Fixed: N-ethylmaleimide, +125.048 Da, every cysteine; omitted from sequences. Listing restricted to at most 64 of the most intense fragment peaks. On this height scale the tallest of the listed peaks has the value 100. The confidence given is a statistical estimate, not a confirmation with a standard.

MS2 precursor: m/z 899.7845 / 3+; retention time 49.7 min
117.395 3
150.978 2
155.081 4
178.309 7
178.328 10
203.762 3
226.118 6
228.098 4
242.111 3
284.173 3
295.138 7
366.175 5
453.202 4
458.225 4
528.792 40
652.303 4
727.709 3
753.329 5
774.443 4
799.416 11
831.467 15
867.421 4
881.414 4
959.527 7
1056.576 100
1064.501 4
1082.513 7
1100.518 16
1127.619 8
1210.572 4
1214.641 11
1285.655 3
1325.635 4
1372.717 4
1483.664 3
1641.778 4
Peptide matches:
#1 STAPTPSTAASQPGASASAPGAGSAASALVR | 0.90
Modified residues: none
Monoisotopic mass: 2696.3365 Da
Error: -1.8 ppm
Share of listed intensity explained: 76%
Bonds covered: 9 of 30
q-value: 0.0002
Neutral mass: 2696.332 Da
Order taken from the database: S1-T5, P6-Q12, P13-A15, S16-A17, G21-A22, S24-R31
Marked peaks:
internal-PG	155.081
internal-QP	226.118
b3-H2O	242.111
b5	458.225
y12++	528.792
y8	774.443
y19++	799.416
y9	831.467
b10-H2O	867.421
y11	959.527
y12	1056.576
b12-H2O	1082.513
b12	1100.518
y13	1127.619
y14	1214.641
b15	1325.635
y16	1372.717
b19	1641.778

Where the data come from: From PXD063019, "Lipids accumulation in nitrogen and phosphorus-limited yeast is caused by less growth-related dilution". Species in the dataset: Yarrowia lipolytica and Rhodotorula toruloides. Recorded for this sample: strain: IFO0880; material: cells; method: label-free data-dependent acquisition, Orbitrap Fusion Lumos. The proteins underwent trypsin digestion. The data were collected using HCD fragmentation.